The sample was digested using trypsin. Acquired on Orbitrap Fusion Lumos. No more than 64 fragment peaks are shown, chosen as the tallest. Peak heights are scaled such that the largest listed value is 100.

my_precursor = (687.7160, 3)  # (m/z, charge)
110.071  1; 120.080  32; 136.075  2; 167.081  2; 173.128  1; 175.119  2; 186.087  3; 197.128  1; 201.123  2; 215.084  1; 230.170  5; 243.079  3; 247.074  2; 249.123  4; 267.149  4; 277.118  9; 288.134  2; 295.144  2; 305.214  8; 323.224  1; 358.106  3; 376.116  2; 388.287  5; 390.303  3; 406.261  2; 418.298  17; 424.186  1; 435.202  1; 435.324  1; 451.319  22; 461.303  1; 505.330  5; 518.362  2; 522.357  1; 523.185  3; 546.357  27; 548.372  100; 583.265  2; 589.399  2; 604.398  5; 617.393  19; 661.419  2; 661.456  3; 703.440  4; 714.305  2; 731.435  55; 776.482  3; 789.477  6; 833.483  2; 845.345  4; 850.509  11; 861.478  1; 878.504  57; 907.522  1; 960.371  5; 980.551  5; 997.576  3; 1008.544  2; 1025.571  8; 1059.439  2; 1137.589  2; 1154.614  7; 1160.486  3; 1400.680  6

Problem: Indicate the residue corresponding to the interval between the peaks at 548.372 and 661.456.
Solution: The gap equals 113.084 and corresponds to leucine or isoleucine (L/I), which has a residue mass of 113.084.

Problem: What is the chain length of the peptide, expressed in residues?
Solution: Number of residues: 12.

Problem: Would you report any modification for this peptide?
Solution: Yes, the peptide carries a TMTpro tag on the N-terminus and a TMTpro tag on K12.

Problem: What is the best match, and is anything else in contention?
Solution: [+304.2071]-LQANFFEMDIPK[+304.2071]
Match confidence: 99%
Other contenders: none

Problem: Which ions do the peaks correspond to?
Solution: 451.319 y1, 548.372 y2, 661.456 y3, 776.482 y4, 907.522 y5, 418.298 b1, 546.357 b2, 617.393 b3, 731.435 b4, 878.504 b5, 1025.571 b6, 1154.614 b7, 1400.680 b9, 861.478 b5-NH3, 1008.544 b6-NH3, 1137.589 b7-NH3, 390.303 a1, 518.362 a2, 589.399 a3, 703.440 a4, 850.509 a5, 997.576 a6, 186.087 int AN, 247.074 int MD, 249.123 int FE-CO, 267.149 int FF-CO, 277.118 int FE, 295.144 int FF, 358.106 int EMD-H2O, 376.116 int EMD, 424.186 int FFE, 523.185 int FEMD, 120.080 immonium F, 305.214 whole tag
Apparently also in the isolation window: [+304.2071]-TVVGQITVDMMYGGMR [z=3] - 175.119 y1, 505.330 b2, 583.265 y5, 604.398 b3, 661.419 b4, 714.305 y6, 789.477 b5, 845.345 y7, 960.371 y8, 1059.439 y9, 1160.486 y10